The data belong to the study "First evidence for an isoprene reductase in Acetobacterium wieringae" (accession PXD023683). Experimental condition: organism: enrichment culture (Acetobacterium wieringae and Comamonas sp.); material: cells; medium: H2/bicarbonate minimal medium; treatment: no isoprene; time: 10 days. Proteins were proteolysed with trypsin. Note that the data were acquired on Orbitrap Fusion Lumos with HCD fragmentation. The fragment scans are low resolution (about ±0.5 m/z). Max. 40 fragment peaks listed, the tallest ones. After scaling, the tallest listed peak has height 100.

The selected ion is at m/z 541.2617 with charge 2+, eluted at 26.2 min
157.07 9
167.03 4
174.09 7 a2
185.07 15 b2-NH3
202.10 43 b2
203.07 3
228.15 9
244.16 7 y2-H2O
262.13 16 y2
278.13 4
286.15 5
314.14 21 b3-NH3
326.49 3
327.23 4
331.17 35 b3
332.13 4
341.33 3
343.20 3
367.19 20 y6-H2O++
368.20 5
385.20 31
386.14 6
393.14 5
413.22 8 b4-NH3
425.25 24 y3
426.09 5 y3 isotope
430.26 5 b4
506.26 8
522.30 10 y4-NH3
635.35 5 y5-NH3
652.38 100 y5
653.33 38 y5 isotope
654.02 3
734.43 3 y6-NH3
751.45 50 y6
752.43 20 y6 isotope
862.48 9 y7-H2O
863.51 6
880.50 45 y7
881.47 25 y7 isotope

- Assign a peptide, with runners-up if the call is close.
  SNEVLNYDK - near certain, 99%

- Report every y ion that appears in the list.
  y2, y3, y5, y6 and y7.

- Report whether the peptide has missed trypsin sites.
  Zero.